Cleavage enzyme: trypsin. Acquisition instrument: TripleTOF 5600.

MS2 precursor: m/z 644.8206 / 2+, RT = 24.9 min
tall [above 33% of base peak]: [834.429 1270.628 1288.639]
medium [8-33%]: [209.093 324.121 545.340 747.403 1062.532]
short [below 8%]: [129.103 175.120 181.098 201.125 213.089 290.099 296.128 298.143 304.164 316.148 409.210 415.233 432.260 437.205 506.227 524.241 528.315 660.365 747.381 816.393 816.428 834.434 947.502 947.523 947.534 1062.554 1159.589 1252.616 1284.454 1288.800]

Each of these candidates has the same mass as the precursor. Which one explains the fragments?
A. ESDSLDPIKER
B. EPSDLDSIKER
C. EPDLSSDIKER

Option C.

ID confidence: high, 99%
Peak annotations:
y1: 175.120
b2-H2O: 209.093
internal SSD: 290.099
y2: 304.164
b3-H2O: 324.121
y7-NH3++: 409.210
y3-NH3: 415.233
y3: 432.260
b4-H2O: 437.205
b5-H2O: 524.241
y4-NH3: 528.315
y4: 545.340
y5: 660.365
y6: 747.403
y7-H2O: 816.428
y7: 834.434
y8: 947.523
y9: 1062.532
y10: 1159.589
precursor: 1288.639